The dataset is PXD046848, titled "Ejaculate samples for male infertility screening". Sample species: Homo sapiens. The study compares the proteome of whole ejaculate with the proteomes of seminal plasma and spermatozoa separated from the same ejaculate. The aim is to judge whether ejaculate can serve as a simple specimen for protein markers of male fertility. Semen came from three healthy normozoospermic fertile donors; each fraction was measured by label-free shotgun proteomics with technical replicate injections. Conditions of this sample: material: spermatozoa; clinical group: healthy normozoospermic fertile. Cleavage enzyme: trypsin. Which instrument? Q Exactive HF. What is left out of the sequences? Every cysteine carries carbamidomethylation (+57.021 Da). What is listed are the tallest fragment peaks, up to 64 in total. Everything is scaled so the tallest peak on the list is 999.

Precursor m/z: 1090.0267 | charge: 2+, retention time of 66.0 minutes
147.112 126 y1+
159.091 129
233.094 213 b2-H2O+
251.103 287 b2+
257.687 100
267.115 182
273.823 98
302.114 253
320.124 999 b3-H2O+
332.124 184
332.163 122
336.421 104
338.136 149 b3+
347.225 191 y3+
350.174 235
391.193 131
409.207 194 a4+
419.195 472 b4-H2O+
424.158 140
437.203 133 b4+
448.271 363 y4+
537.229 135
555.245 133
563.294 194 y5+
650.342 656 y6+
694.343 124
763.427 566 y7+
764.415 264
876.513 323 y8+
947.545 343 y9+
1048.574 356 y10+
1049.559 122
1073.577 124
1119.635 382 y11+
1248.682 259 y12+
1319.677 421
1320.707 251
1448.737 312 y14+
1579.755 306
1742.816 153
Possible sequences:
#1 YSSVYMEAEATALLSDTSLK - secure, 99%
Modified residues: none; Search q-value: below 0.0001; Protein match: Calcium-binding tyrosine phosphorylation-regulated protein (CABYR, O75952); Protein positions: 374-393; Taxon: Homo sapiens; Stretches of unproven order: Y1-S2, Y5-M6, E7-A8, S18-L19